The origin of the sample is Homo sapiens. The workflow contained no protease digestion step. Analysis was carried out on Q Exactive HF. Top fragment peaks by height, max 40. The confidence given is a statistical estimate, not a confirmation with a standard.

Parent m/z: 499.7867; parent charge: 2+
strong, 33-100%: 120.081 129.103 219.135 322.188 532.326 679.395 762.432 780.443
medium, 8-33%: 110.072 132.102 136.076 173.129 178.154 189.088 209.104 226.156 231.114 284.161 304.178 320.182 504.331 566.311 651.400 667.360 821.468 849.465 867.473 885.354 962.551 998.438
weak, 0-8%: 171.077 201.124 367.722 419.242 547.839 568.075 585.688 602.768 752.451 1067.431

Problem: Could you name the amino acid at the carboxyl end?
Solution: Leucine or isoleucine, symbol L/I.

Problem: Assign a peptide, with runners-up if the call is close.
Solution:
1. HALPLFTSL: 0.99

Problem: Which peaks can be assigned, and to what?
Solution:
132.102: y1
219.135: y2
320.182: y3
209.104: b2
322.188: b3
419.242: b4
532.326: b5
679.395: b6
780.443: b7
867.473: b8
201.124: y2-H2O
304.178: b3-H2O
762.432: b7-H2O
849.465: b8-H2O
504.331: a5
651.400: a6
752.451: a7
171.077: internal TS-H2O
189.088: internal TS
110.072: imm(H)
120.081: imm(F)

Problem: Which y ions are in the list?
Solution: y1, y2 and y3.

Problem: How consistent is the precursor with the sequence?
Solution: Compared with the calculated m/z (499.7871), the error amounts to -0.8 ppm.